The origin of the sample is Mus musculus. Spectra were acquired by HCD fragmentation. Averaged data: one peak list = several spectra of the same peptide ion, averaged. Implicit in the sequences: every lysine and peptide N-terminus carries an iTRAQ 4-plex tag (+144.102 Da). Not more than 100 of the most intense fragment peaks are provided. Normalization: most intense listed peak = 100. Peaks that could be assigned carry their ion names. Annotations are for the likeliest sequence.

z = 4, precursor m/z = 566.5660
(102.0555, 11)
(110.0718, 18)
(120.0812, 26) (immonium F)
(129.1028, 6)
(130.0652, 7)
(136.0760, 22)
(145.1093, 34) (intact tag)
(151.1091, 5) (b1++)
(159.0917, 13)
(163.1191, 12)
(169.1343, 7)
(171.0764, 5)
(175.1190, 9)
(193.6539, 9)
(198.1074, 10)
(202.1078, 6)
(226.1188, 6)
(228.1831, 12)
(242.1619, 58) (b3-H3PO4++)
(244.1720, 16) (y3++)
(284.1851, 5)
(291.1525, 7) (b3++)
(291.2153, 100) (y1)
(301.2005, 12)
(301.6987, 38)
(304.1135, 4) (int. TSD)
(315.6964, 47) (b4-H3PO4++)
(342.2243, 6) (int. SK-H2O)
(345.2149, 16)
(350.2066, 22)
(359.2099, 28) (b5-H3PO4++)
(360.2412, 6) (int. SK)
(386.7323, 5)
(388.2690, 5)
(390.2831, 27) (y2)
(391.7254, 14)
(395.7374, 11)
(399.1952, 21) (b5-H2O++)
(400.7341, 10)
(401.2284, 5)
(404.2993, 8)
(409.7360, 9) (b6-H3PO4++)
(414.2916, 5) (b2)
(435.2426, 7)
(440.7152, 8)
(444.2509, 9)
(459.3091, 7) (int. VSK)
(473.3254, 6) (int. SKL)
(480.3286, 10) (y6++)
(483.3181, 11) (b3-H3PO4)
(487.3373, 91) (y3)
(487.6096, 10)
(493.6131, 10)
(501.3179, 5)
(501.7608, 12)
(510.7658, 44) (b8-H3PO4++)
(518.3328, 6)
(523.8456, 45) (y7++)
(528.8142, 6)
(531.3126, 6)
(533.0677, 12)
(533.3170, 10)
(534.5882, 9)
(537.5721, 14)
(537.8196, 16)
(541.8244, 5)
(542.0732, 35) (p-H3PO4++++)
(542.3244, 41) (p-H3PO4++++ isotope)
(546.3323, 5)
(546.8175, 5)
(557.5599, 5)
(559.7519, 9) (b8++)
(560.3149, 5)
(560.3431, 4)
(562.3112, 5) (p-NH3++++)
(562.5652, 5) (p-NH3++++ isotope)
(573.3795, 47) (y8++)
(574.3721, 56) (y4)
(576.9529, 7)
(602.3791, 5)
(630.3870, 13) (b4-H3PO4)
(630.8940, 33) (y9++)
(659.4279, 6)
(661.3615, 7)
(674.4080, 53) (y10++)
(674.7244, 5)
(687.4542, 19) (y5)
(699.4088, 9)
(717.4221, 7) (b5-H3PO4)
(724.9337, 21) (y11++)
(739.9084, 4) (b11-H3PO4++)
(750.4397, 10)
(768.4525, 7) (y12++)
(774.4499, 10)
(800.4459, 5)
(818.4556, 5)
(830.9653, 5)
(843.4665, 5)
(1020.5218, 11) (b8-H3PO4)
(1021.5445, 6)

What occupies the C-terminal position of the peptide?
K (lysine).

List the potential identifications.
RIS(ph)FSTSDVSKLSPVK (prob. 99%)

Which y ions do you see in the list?
y1, y2, y3, y4, y5, y6, y7, y8, y9, y10, y11 and y12.

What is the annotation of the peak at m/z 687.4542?
m/z 687.4542 represents y5, namely the last 5 residues (LSPVK), charge 1+.